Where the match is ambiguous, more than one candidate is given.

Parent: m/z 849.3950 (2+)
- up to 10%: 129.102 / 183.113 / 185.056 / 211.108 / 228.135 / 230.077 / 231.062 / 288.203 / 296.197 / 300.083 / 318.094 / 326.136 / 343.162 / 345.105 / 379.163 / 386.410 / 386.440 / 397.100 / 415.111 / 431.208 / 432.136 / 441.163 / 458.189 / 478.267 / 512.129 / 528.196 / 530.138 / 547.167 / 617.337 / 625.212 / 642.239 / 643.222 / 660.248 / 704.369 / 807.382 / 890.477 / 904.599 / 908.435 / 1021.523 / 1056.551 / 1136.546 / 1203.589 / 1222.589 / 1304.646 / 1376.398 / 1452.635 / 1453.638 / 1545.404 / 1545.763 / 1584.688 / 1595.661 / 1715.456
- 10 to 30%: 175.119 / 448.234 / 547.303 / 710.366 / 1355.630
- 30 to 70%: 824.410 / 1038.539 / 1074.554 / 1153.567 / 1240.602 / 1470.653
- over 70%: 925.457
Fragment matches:
  175.119 y1 +R
  288.203 y2 +L
  448.234 y3 +C(cam)
  547.303 y4 +V
  710.366 y5 +Y
  824.410 y6 +N
  925.457 y7 +T
  1038.539 y8 +I
  1153.567 y9 +D
  1240.602 y10 +S
  1355.630 y11 +D
  1470.653 y12 +D
  1584.688 y13 +N
  228.135 b2 +LN
  343.162 b3 +D
  458.189 b4 +D
  660.248 b6 +SD
  431.208 y3-NH3
  807.382 y6-NH3
  908.435 y7-NH3
  1021.523 y8-NH3
  1136.546 y9-NH3
  1222.589 y10-H2O
  1452.635 y12-H2O
  1453.638 y12-NH3
  211.108 b2-NH3
  326.136 b3-NH3
  441.163 b4-NH3
  528.196 b5-NH3
  642.239 b6-H2O
  643.222 b6-NH3
  230.077 internal-ND
  231.062 internal-DD
  300.083 internal-DDS-H2O
  318.094 internal-DDS
  345.105 internal-NDD
  379.163 internal-TNY
  432.136 internal-NDDS
Proposed peptide: LNDDSDITNYVC(cam)LR, probability 99%
Modified residues: carbamidomethylation on C12
Formula: C70H112N20O27S
Calculated monoisotopic mass: 1696.7726 Da
Precursor error: +1.6 ppm
Source protein: GTP-binding domain protein (TPHV1_350013, A0A0B7GXY4)
Measured neutral mass: 1696.775 Da
Stretches of unproven order: none

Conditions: Experimental condition: organism: Treponema phagedenis; material: cell pellet. Digestion enzyme: trypsin. Instrument of acquisition: Q Exactive.